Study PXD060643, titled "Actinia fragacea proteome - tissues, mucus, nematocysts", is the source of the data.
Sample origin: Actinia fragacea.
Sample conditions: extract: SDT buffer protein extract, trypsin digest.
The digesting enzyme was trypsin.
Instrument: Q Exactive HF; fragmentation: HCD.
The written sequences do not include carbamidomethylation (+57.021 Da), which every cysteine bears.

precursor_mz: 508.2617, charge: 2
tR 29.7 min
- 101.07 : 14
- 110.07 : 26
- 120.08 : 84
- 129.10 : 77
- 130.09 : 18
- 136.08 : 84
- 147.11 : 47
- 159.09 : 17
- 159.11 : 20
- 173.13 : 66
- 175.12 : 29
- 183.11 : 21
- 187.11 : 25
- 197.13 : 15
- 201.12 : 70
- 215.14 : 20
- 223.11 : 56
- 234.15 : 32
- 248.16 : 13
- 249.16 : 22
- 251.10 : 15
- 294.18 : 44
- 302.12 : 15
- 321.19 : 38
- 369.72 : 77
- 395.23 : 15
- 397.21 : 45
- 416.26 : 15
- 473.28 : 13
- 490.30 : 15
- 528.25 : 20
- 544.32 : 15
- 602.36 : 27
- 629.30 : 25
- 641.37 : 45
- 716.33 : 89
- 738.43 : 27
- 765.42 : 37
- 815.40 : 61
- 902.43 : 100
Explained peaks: y1 +K 147.11 | y2 +S 234.15 | y3 +Y 397.21 | y4 +M 528.25 | y5 +T 629.30 | y6 +S 716.33 | y7 +V 815.40 | y8 +S 902.43 | b2 +IS 201.12 | y1-H2O 129.10 | y1-NH3 130.09 | b2-H2O 183.11 | a2 173.13 | int SV-CO 159.11 | int SV 187.11 | int YS-CO 223.11 | int YS 251.10 | immonium Y 136.08
Best match: ISVSTMYSK - very strong, 99%
Modified residues: none
Formula: C44H74N10O15S
Error: +3.2 ppm
Bond coverage: 8 of 8
Protein: CD109 antigen (LOC116299474, A0A6P8I7L3)
Residues: 386-394
Residues the ladder does not order: none